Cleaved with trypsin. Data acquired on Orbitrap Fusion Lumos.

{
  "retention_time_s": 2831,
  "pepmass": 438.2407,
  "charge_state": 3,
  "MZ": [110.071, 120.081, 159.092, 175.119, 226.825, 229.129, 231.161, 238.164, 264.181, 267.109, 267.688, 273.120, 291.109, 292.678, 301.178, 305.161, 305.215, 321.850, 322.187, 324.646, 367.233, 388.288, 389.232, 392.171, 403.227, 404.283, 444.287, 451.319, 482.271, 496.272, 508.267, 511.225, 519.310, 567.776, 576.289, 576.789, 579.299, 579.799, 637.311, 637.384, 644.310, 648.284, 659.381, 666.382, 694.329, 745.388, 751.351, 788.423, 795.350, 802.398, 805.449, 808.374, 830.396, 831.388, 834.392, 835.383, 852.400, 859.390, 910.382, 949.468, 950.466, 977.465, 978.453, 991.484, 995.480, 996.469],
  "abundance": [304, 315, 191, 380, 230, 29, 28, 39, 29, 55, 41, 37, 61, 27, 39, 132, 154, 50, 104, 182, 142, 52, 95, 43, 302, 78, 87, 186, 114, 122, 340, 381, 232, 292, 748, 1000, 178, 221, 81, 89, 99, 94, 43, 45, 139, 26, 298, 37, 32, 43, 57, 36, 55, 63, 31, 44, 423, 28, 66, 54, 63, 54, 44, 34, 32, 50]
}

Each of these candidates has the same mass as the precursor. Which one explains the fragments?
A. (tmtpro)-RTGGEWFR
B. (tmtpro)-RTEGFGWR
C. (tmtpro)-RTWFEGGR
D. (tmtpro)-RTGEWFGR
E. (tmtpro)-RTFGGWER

(tmtpro)-RTGGEWFR, labeled A. Series b and y, matched ions: 11 for A, 4 for B, 4 for C, 5 for D and 4 for E.

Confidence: high
Peak labels: y7 = 852.400 | y1 = 175.119 | y3 = 508.267 | Imm-F = 120.081 | b5(2+) = 403.227 | y6 = 751.351 | Imm-W = 159.092 | cleaved tag = 305.215 | y5 = 694.329 | y2-17 = 305.161 | b6(2+) = 496.272 | y2 = 322.187 | y4 = 637.311 | b5 = 805.449 | b4-17 = 659.381 | b5-17 = 788.423 | y7-18 = 834.392 | b1(2+) = 231.161